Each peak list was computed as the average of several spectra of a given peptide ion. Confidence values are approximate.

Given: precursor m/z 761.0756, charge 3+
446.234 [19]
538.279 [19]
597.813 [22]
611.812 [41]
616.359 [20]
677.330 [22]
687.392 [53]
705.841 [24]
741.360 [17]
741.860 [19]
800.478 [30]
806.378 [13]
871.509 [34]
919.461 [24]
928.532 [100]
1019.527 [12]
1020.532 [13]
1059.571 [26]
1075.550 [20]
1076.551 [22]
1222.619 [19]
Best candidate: LQQGQHGGIVGFMGALAQEVLK
Assignment confidence: 0.90
PTMs: none | Chemical formula: C101H165N29O29S | Matched intensity: 91% | Stretches of unproven order: L1-Q2, Q3-G8, V10-G11, Q18-K22
Explained peaks: 538.279 -> b11²⁺, 611.812 -> b12²⁺, 616.359 -> y5, 677.330 -> b13²⁺, 687.392 -> y6, 705.841 -> b14²⁺, 741.360 -> b15²⁺, 741.860 -> b15²⁺ isotope, 800.478 -> y7, 806.378 -> b8, 871.509 -> y8, 919.461 -> b9, 928.532 -> y9, 1020.532 -> y20²⁺, 1059.571 -> y10, 1075.550 -> b11, 1076.551 -> b11 isotope, 1222.619 -> b12

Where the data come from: The sample analysed here came from Zea mays. Acquired with CID fragmentation.